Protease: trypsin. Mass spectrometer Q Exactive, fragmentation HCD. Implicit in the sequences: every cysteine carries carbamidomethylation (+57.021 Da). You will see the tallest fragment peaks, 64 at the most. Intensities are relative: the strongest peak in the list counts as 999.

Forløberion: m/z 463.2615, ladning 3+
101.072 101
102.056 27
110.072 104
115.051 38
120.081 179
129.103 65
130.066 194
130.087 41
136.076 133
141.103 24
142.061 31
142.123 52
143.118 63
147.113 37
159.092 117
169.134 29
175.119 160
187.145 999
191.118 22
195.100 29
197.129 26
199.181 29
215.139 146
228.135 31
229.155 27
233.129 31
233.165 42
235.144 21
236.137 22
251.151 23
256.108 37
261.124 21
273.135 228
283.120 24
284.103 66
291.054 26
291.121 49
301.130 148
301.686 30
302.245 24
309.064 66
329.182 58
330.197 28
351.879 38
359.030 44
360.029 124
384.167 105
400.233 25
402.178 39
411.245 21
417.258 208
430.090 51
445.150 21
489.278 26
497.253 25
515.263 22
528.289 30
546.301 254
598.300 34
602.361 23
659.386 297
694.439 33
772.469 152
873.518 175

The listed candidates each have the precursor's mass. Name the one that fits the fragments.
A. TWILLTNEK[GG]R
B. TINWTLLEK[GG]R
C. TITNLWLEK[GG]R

B, peptide TINWTLLEK[GG]R. Per candidate, the matched b and y ions number 3 for A, 10 for B and 6 for C.

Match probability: 0.99
Fragment matches: {"y(1)+ +R": 175.119, "y(2)+ +K[GG]": 417.258, "y(3)+ +E": 546.301, "y(4)+ +L": 659.386, "y(4)++": 330.197, "y(5)+ +L": 772.469, "y(6)+ +T": 873.518, "b(2)+ +TI": 215.139, "b(3)+ +N": 329.182, "b(4)+ +W": 515.263, "y(2)-NH3+": 400.233, "y(3)-H2O+": 528.289, "b(2)-H2O+": 197.129, "b(4)-H2O+": 497.253, "b(5)-H2O+": 598.300, "a(2)+": 187.145, "int IN": 228.135, "int NW-CO": 273.135, "int NW": 301.130, "int NWT-H2O": 384.167, "int NWT": 402.178, "Imm-E": 102.056, "Imm-W": 159.092}